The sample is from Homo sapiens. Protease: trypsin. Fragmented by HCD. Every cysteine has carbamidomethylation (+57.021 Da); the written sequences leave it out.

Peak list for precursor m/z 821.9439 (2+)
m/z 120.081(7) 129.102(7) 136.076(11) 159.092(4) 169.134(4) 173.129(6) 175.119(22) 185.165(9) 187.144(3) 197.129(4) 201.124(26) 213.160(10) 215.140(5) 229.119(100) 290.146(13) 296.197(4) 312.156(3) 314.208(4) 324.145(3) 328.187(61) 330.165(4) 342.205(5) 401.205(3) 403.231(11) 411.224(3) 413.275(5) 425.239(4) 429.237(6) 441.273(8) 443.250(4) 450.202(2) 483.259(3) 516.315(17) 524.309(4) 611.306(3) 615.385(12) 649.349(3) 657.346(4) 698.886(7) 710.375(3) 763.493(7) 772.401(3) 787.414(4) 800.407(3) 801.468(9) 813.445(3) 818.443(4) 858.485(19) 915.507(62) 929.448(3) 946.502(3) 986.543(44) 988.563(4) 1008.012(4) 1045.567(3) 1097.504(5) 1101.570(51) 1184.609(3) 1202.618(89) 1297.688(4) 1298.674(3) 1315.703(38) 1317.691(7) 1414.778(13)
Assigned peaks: {"imm W": 159.092, "y1": 175.119, "int. VL-CO": 185.165, "int. LT-CO": 187.144, "int. LT-H2O": 197.129, "a2": 201.124, "int. VL": 213.160, "int. LT": 215.140, "b2": 229.119, "y2": 290.146, "int. VLT-H2O": 296.197, "int. LTD-H2O": 312.156, "int. VLT": 314.208, "b3": 328.187, "int. LTD": 330.165, "int. EVL": 342.205, "int. LTDA": 401.205, "y3": 403.231, "a4": 413.275, "int. VLTD": 429.237, "b4": 441.273, "int. EVLT": 443.250, "y4": 516.315, "b5-H2O": 524.309, "y5": 615.385, "y12-H2O 2+": 649.349, "b6": 657.346, "y13-H2O 2+": 698.886, "b7-H2O": 710.375, "y6": 801.468, "y7": 858.485, "y8": 915.507, "y9": 986.543, "y10": 1101.570, "y11-H2O": 1184.609, "y11": 1202.618, "y12-H2O": 1297.688, "y12-NH3": 1298.674, "y12": 1315.703, "y13": 1414.778}
Sequence: VEVLTDAGGWVLIDR - high, 99%
Chemical formula: C74H119N19O23
Precursor error: +0.4 ppm
Backbone bonds with an ion: 13 of 14
From protein: BTB/POZ domain-containing adapter for CUL3-mediated RhoA degradation protein 1 (KCTD13, Q8WZ19)
Organism: Homo sapiens
Neutral mass: 1641.873 Da
Stretches of unproven order: V1-E2